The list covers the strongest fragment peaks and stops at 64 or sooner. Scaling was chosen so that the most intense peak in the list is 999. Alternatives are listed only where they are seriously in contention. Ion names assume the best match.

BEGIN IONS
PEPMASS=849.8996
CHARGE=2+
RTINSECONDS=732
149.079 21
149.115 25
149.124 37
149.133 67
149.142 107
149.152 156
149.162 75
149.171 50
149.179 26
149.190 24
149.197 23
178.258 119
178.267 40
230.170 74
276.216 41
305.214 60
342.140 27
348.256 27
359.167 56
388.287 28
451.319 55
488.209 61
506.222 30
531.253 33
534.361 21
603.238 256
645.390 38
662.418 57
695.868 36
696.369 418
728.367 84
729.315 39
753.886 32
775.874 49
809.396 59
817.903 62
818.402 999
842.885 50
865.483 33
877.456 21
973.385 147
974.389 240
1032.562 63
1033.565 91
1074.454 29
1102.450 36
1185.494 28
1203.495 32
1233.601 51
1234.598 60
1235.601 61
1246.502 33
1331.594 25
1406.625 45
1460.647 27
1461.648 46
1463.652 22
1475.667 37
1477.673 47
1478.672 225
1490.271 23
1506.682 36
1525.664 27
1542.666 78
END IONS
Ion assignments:
whole tag	305.21
b6-NH3++	342.14
y1	451.32
b4	488.21
y2-CH4SO	534.36
b5	603.24
y3-CH4SO	662.42
precursor-CH4SO++	817.90
b9	973.39
y7-CH4SO	1032.56
Proposed peptide: [Acetyl]-SDSRDPASDQM[Oxidation]K[TMTpro], 90%
Chemical formula: C61[13C]7H112N18[15N]2O28S
Precursor mass error: -0.3 ppm
Intensity explained: 16%
Protein match: Catalase (Cat, P24270)
Position in protein: 2-13
Organism: Mus musculus
Neutral mass: 1697.785 Da

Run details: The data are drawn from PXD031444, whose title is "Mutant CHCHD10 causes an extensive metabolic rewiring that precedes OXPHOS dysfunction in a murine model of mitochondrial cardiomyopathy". Sample species: Mus musculus. Recorded for this sample: material: heart. Peptides were generated by digestion with trypsin. Fragmentation by HCD; spectra measured on Orbitrap Fusion Lumos.